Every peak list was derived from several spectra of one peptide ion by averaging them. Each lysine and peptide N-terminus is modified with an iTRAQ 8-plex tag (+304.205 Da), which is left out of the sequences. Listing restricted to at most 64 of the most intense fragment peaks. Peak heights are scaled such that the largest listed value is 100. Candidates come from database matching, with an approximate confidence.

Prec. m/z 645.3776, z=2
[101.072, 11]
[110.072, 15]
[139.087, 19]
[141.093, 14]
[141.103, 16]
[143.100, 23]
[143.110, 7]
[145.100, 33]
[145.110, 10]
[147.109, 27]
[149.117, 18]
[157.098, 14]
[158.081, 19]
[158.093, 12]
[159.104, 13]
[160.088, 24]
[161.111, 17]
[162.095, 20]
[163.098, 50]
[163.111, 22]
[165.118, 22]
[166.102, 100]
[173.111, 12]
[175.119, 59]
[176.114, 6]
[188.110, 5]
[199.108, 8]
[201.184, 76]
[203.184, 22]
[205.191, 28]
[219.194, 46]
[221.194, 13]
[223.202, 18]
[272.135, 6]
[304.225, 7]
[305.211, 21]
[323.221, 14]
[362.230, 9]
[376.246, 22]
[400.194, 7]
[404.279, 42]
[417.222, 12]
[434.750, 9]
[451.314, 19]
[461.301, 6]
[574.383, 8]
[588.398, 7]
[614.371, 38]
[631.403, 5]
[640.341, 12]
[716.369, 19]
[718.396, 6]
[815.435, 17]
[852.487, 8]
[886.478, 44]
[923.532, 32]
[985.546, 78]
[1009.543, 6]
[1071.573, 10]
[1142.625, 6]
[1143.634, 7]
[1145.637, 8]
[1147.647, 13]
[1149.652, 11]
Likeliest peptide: VAVGLEQNR (firm, 99%)
Molecular formula: C48[13C]7H96N17[15N]O17
Intensity explained: 20%
Backbone bonds with an ion: 6 of 8
Explained peaks: 175.119 (y1+), 417.222 (y3+), 716.369 (y6+), 815.435 (y7+), 886.478 (y8+), 404.279 (b1+), 574.383 (b3+), 631.403 (b4+), 158.093 (y1-NH3+), 272.135 (y2-NH3+), 400.194 (y3-NH3+), 101.072 (immonium Q), 305.211 (tag ion)

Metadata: Sample species: Escherichia coli. Fragmentation was carried out by HCD.